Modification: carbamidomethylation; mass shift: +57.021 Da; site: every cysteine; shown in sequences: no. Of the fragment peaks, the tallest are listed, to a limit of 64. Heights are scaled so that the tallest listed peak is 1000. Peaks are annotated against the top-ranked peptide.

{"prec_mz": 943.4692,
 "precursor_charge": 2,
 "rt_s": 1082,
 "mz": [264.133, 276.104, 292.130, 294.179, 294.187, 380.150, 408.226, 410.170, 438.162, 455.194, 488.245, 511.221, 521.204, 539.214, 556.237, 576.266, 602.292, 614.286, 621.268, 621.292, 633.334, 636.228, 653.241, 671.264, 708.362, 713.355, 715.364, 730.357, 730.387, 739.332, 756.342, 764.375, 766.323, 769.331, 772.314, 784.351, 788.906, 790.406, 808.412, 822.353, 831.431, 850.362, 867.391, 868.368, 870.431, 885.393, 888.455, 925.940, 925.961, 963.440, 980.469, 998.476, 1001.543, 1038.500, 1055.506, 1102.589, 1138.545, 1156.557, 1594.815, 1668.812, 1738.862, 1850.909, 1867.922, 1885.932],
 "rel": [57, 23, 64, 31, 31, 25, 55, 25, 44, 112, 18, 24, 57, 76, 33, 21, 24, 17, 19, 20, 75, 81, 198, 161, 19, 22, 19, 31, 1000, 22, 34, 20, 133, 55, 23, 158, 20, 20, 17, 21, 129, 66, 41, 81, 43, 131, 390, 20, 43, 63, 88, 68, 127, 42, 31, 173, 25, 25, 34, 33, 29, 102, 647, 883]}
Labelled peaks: y(4)-NH3+ (539.21); y(4)+ (556.24); y(6)+ (772.31); y(7)-H2O+ (867.39); y(7)-NH3+ (868.37); b(15)++ (870.43); y(7)+ (885.39); b(8)+ (888.46); y(8)-H2O+ (980.47); y(8)+ (998.48); b(9)+ (1001.54); y(15)+ (1738.86)
Top candidate: M[Oxidation]SEPVIKSLLDTDMYK
Confidence: 0.90
Mods: oxidation on M1 | Calculated monoisotopic mass: 1884.9213 Da | Bonds covered: 6 of 15 | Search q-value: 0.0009 | Taxon: Saccharomyces cerevisiae | Observed mass: 1884.924 Da | Order not shown by the fragments: S2-S8, D11-T12, D13-Y15

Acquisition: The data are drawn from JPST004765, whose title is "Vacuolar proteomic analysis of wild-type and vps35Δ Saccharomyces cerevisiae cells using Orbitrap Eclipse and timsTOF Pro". The sample under study is from Saccharomyces cerevisiae. Digestion of the proteins employed trypsin.